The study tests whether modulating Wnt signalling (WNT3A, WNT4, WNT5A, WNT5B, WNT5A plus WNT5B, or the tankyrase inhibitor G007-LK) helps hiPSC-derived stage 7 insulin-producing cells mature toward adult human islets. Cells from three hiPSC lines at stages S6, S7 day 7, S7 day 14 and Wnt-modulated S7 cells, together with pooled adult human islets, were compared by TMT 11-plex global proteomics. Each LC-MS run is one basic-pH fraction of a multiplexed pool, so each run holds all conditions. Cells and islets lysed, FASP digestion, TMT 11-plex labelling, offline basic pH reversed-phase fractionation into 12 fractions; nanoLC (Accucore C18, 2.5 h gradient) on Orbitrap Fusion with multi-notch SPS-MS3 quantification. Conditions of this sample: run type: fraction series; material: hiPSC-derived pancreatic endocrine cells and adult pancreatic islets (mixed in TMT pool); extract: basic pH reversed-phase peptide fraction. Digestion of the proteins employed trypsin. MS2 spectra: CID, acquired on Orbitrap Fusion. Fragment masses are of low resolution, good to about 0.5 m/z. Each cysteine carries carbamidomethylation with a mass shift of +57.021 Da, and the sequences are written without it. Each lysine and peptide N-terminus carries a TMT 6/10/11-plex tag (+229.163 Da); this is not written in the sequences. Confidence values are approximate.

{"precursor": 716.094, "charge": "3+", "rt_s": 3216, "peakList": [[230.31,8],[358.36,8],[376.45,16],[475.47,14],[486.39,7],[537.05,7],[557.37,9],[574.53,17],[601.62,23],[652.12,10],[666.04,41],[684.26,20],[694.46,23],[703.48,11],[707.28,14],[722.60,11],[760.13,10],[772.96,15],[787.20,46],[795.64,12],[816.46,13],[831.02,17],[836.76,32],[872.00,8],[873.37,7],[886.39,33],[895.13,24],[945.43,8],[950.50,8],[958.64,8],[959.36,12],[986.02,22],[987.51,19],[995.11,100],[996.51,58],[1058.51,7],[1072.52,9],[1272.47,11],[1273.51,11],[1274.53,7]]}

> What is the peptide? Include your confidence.
QQAASKEELEVVK
Confidence in the match: 99%

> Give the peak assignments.
y1 (376.45); y2 (475.47); b2 (486.39); b6++ (537.05); b3 (557.37); y3 (574.53); b7++ (601.62); b8++ (666.04); y4 (703.48); b9++ (722.60); y9++ (760.13); b10++ (787.20); y10++ (795.64); y5 (816.46); y11++ (831.02); b11++ (836.76); b12++ (886.39); y12++ (895.13); y6 (945.43); b6 (1072.52)